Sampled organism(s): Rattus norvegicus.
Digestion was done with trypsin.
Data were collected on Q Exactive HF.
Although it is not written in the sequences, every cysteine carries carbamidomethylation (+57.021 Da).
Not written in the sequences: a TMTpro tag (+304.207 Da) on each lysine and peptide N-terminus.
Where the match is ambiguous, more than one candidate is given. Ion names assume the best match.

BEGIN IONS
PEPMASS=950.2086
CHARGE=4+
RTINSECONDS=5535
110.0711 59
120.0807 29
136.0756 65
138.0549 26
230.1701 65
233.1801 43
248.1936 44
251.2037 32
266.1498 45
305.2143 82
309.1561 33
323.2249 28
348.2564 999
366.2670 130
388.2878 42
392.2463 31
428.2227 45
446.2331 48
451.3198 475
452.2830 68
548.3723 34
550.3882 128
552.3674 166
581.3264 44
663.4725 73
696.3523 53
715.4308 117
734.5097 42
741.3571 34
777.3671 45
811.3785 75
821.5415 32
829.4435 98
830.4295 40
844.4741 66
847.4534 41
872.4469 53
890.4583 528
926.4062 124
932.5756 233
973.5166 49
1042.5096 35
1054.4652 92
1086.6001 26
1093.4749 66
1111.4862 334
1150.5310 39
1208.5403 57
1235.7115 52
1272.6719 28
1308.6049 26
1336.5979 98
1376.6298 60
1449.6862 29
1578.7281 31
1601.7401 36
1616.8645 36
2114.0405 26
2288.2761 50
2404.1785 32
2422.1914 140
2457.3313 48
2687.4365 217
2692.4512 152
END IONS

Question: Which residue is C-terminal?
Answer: Lysine (K)

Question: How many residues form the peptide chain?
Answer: The peptide has 28 residues.

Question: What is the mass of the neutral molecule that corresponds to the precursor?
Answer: Neutral mass: 3796.805 Da; formula: (m/z − 1.00728) × 4.

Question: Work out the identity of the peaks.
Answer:
  451.3198 y1
  552.3674 y2
  715.4308 y3
  844.4741 y4
  973.5166 y5
  1086.6001 y6
  1272.6719 y8
  2114.0405 y15
  2422.1914 y18
  452.2830 b1
  581.3264 b2
  696.3523 b3
  811.3785 b4
  926.4062 b5
  1054.4652 b6
  1111.4862 b7
  1208.5403 b8
  1376.6298 b10
  2404.1785 y18-H2O
  1093.4749 b7-H2O
  266.1498 int. PPA
  309.1561 int. PPN
  110.0711 imm H
  120.0807 imm F
  136.0756 imm Y
  305.2143 intact tag

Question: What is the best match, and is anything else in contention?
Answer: FEDDDQGPPAPPNPFSHLMEGELEEYTK
Est. probability: 0.99

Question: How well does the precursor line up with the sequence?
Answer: That is an error of -0.3 ppm, since the calculated m/z is 950.2089.

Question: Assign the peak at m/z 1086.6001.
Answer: At m/z 1086.6001: y6, corresponding to the last 6 residues (LEEYTK), charge 1+.

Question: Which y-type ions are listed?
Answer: y1, y2, y3, y4, y5, y6, y8, y15 and y18.